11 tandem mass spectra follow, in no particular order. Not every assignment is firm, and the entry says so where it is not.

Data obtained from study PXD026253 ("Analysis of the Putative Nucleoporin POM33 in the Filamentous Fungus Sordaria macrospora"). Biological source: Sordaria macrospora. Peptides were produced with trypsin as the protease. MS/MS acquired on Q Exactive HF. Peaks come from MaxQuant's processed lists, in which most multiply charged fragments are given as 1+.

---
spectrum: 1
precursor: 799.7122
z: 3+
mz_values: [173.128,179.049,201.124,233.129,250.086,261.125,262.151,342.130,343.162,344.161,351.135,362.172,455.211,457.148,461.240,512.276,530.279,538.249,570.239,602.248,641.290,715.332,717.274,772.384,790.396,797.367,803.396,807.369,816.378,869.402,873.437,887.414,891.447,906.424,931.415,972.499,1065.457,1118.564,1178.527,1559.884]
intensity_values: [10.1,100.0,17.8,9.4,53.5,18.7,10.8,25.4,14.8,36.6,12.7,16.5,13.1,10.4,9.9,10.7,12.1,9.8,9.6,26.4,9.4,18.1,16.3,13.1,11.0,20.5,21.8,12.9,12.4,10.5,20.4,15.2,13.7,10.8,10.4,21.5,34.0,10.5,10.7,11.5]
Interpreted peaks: y1 +C[+57.0215] 179.05; y2 +A 250.09; y3 +T 351.14; y9 1065.46; b2 +LS 201.12; b5 +LSE 530.28; b7 +PY 790.40; b8 +T 891.45; b11 +VAG 1118.56; b5-H2O 512.28; b7-H2O 772.38; b8-H2O 873.44; b9-H2O 972.50; a2 173.13; PY-CO internal 233.13; PY internal 261.13; DPE internal 342.13; AGVD internal 343.16; PYT-H2O internal 344.16; PYT internal 362.17; PEDL internal 455.21; PYTV internal 461.24; PEDLM[+15.9949] internal 602.25; PEDLM[+15.9949]L internal 715.33
Possible identities:
* LSLSEPYTVAGVDPEDLM[+15.9949]LTAC[+57.0215]: 0.90
Share of listed intensity explained: 72%
Cleavages seen: 9 of 21
Neutral mass: 2396.115 Da
Stretches of unproven order: L1-S2, L3-E5, P6-Y7, V9-G11, V12-D13, P14-L19

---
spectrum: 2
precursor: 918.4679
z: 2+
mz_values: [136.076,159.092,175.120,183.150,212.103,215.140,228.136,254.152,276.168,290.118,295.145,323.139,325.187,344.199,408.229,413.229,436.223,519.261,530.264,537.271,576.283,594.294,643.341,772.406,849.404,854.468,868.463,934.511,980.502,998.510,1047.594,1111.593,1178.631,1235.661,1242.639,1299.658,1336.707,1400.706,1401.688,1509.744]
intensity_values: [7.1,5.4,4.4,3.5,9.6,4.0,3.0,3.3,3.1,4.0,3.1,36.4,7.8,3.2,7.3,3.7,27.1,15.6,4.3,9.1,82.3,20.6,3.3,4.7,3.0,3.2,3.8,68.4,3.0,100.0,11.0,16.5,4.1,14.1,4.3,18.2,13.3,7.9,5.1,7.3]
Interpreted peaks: y1 +R 175.12; y2 +T 276.17; y3 +H 413.23; y6 +VLM[+15.9949] 772.41; y8 +PE 998.51; y9 +I 1111.59; y10 +M 1242.64; y11 +G 1299.66; y12 +T 1400.71; b2 +[+27.9949]-FF 323.14; b3 +L 436.22; b4 +T 537.27; b5 +G 594.29; y8-CH4SO 934.51; y8-H2O 980.50; y9-CH4SO 1047.59; y10-CH4SO 1178.63; y11-CH4SO 1235.66; y12-CH4SO 1336.71; b4-H2O 519.26; b5-H2O 576.28; a2 295.15; a3 408.23; LT internal 215.14; TGM internal 290.12
Possible identities:
* [+27.9949]-FFLTGMIPEVLM[+15.9949]HTR: 0.90
Share of listed intensity explained: 87%
Cleavages seen: 10 of 14
Neutral mass: 1834.921 Da
Stretches of unproven order: F1-F2, P8-E9, V10-M12

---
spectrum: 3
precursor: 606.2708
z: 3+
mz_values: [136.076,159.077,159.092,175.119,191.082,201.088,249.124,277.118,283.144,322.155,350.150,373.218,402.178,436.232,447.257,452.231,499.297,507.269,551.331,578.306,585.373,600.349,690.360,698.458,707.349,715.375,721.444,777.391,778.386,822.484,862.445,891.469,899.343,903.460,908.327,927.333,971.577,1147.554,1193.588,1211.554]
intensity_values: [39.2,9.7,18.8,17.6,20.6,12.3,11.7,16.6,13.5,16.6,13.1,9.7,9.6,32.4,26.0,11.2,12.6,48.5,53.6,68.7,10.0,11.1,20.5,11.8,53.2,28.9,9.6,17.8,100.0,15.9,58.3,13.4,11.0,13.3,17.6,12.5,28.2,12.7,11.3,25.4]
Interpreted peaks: no ion series assigned
Possible identities: none found
Neutral mass: 1815.791 Da

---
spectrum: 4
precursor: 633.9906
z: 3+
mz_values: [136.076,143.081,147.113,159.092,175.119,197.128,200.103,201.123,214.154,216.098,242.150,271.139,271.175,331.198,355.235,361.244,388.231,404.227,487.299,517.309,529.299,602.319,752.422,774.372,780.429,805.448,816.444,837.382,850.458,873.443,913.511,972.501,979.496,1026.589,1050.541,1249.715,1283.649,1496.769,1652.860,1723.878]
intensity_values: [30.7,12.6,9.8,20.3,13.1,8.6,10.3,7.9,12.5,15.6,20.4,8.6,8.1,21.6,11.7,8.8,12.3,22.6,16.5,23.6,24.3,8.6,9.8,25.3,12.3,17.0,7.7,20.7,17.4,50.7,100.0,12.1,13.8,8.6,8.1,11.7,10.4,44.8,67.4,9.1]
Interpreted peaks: y1 +K 147.11; y3 +PS 331.20; y5 +PT 529.30; y7 +YL 805.45; y14²⁺ 774.37; b8 837.38; b2-H2O 197.13; imm Y 136.08; imm W 159.09
Possible identities:
* ITHNDGAQWAYLPTPSK picked at isotope +1: 0.80
Neutral mass: 1898.950 Da (M+1 peak)

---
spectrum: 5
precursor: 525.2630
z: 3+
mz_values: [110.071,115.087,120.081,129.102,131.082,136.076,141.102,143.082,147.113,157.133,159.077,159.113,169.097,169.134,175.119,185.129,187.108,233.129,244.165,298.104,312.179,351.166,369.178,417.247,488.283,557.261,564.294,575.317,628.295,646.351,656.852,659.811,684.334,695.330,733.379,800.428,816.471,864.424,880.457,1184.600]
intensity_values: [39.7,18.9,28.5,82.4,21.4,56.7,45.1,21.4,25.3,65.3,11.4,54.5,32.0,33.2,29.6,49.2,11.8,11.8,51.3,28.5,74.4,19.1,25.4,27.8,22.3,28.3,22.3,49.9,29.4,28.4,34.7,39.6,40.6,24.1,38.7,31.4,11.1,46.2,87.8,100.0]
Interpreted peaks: y1 +K 147.11; y4 +AAQ 417.25; y5 +A 488.28; y6 +S 575.32; y7 +A 646.35; y8 +S 733.38; b2 +AA 143.08; b7 628.30; y1-H2O 129.10; a2 115.09
Possible identities:
* AAPTSAEAAASASAAAQK: 0.90
Share of listed intensity explained: 23%
Cleavages seen: 8 of 17
Neutral mass: 1572.767 Da
Stretches of unproven order: P3-E7, A15-Q17

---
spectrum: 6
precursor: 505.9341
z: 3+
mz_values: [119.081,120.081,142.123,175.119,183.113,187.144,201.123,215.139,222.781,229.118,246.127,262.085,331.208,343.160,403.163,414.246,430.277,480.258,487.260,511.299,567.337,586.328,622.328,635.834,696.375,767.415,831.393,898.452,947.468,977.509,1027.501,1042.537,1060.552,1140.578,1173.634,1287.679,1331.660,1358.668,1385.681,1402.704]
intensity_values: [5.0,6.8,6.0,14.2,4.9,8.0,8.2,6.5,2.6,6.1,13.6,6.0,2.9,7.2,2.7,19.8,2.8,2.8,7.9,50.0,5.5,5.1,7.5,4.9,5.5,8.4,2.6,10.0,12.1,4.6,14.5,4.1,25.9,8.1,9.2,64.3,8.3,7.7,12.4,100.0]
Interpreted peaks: y1 +R 175.12; y8²⁺ 480.26; y9 +T 1060.55; y10 +L 1173.63; y11 +N 1287.68; b2 +DI 229.12; b3 +N 343.16; y11-NH3²⁺ 635.83; a2 201.12
Possible identities:
* DINLTLSVWNNAR: 0.98
Share of listed intensity explained: 28%
Cleavages seen: 5 of 12
Neutral mass: 1514.780 Da
Stretches of unproven order: D1-I2, L6-A12

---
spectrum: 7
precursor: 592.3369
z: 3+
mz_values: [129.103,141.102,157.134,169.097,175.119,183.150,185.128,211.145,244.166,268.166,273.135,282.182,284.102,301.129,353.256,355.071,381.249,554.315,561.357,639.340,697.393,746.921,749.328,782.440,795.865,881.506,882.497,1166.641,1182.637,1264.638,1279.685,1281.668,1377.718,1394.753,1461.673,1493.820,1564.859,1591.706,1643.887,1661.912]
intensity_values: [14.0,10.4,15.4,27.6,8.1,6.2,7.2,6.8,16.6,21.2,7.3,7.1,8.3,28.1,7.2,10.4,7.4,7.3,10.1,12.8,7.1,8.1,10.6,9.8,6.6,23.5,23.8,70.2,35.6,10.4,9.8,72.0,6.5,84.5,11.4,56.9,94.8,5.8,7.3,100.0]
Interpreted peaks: y1 +R 175.12; y7 881.51; y10 +GLD 1166.64; y11 +N[+0.9840] 1281.67; y12 +I 1394.75; y13 +V 1493.82; y14 +A 1564.86; y15 +P 1661.91; b2 +IP 211.15; b3 +A 282.18; b4 +V 381.25; y11-NH3 1264.64; y12-NH3 1377.72; y15-H2O 1643.89; a2 183.15; a4 353.26; PA-CO internal 141.10; PA internal 169.10; PAV internal 268.17
Possible identities:
* IPAVIN[+0.9840]GLDNKPPNRR: 0.90
Share of listed intensity explained: 70%
Cleavages seen: 8 of 15
Neutral mass: 1773.989 Da
Stretches of unproven order: G7-D9, N10-R15

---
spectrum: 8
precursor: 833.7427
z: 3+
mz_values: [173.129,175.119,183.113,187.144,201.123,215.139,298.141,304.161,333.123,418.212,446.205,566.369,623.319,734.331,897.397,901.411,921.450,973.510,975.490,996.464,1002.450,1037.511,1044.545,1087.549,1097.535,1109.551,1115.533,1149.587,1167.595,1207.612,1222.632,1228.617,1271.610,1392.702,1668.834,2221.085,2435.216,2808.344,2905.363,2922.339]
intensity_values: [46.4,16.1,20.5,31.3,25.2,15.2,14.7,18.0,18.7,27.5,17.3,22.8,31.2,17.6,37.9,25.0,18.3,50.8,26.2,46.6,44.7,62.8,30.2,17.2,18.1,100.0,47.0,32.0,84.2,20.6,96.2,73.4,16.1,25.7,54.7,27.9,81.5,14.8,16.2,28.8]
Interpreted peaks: y1 +R 175.12; y5 623.32; y9 1037.51; y11 +YA 1271.61; b2 +TI 215.14; b9 1002.45; b10 +L 1115.53; b11 +L 1228.62; y9-CH4SO 973.51; y10-CH4SO 1044.55; y11-CH4SO 1207.61; y20-CH4SO 2221.09; a2 187.14
Possible identities:
* TISDDRGQELLYAGM[+15.9949]PISDVFR: 0.90
Share of listed intensity explained: 33%
Cleavages seen: 7 of 21
Neutral mass: 2498.206 Da
Stretches of unproven order: T1-I2, S3-E9, Y12-A13, G14-I17, S18-F21

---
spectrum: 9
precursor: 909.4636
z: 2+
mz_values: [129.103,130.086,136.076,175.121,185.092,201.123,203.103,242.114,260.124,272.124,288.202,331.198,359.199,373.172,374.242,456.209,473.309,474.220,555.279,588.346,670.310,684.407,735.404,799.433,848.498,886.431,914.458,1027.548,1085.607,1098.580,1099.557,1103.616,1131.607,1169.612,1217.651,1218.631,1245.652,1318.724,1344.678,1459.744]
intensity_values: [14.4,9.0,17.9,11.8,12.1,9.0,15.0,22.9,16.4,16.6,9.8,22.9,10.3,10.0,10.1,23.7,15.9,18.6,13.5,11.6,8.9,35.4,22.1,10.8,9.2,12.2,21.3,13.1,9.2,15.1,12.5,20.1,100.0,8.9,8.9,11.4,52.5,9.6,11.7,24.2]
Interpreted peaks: y3 +QVK 374.24; y4 +V 473.31; y6 +FD 735.40; y7 +L 848.50; y10 +PS[+27.9949]A 1131.61; y11 +N 1245.65; y13 +DV 1459.74; b2 +TT 203.10; b3 +G 260.12; b5 +VD 474.22; y1-H2O 129.10; y1-NH3 130.09; b2-H2O 185.09; b3-H2O 242.11; b5-H2O 456.21; b6-H2O 555.28; b7-NH3 670.31; GVD internal 272.12; TGVD internal 373.17
Possible identities:
* TTGVDVNPS[+27.9949]ALFDVQVK: 0.85
Share of listed intensity explained: 59%
Cleavages seen: 10 of 16
Neutral mass: 1816.913 Da
Stretches of unproven order: P8-A10, F12-D13, Q15-K17

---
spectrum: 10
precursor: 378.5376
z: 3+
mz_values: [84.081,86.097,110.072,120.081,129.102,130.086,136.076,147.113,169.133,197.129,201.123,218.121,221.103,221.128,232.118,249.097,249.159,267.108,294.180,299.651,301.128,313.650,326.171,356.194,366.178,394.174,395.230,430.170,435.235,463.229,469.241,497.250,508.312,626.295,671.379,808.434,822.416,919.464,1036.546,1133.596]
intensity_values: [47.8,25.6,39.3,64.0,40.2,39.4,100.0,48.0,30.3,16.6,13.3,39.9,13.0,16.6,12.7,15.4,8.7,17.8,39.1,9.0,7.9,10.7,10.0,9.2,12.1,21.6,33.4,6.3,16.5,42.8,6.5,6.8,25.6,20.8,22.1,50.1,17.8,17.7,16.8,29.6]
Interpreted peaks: y1 +K 147.11; y2 +F 294.18; y3 +T 395.23; y4 +L 508.31; y5 +Y 671.38; y6 +H 808.43; y7²⁺ +E 469.24; y8 +V 1036.55; b2 +PV 197.13; b3 +E 326.17; b4 +H 463.23; b4²⁺ 232.12; b5 +Y 626.30; b5²⁺ 313.65; y1-H2O 129.10; y1-NH3 130.09; y7-H2O 919.46; b7-H2O 822.42; a2 169.13; a4 435.24; parent 1133.60; EH-H2O internal 249.10; EH internal 267.11; HY internal 301.13; VEH internal 366.18; EHY internal 430.17; imm K-NH3 84.08; imm L/I 86.10; imm H 110.07; imm F 120.08; imm Y 136.08
Possible identities:
* PVEHYLTFK: 0.99
Share of listed intensity explained: 86%
Cleavages seen: 8 of 8
Neutral mass: 1132.591 Da
Stretches of unproven order: none

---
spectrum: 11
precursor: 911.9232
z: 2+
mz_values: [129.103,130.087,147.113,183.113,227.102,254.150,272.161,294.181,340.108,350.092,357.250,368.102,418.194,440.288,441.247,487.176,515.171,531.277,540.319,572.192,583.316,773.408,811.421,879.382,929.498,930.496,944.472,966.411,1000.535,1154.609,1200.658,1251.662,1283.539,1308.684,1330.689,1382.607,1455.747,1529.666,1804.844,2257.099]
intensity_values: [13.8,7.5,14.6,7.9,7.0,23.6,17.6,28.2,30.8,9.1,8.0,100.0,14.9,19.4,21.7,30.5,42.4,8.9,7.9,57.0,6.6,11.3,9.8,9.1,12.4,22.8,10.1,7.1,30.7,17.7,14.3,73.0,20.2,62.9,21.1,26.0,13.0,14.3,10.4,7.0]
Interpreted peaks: y1 +K 147.11; y2 +F 294.18; y3 +F 441.25; y4 +V 540.32; y8 944.47; y10 +PL 1154.61; y11 +P 1251.66; y12 +G 1308.68; y13 +F 1455.75; b3 +C[+39.9949]SH 368.10; b4 +F 515.17; b5 +G 572.19; b8 +PPL 879.38; b9 +S 966.41; b12 +STE 1283.54; b13 +V 1382.61; b14 +F 1529.67; y1-H2O 129.10; y1-NH3 130.09; b3-H2O 350.09; a3 340.11; a4 487.18
Possible identities:
* C[+39.9949]SHFGPPLSSTEVFFK: 0.70
Neutral mass: 1821.832 Da